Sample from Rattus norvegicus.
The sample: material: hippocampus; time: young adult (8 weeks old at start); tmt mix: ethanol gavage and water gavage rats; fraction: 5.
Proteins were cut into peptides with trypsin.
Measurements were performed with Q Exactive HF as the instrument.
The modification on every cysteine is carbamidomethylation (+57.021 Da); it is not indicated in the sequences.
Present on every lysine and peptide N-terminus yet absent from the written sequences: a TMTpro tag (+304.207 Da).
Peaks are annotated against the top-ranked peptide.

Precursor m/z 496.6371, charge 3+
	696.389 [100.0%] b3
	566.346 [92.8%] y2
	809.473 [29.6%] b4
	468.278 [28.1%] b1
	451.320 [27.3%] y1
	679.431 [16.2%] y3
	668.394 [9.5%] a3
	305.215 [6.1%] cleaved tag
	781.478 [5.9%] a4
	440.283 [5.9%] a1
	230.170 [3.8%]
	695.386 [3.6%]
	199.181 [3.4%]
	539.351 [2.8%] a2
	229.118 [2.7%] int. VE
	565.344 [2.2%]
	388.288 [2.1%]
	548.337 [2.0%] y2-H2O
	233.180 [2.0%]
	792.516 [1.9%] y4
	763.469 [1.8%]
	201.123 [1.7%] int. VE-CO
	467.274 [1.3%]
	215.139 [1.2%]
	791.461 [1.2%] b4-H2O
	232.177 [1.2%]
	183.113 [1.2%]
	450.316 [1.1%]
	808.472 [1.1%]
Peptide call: YVELLDK
ID confidence: 0.99
Calculated monoisotopic mass: 1486.8892 Da
Error: +0.2 ppm
Share of listed intensity explained: 93%
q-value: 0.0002
Observed mass: 1486.889 Da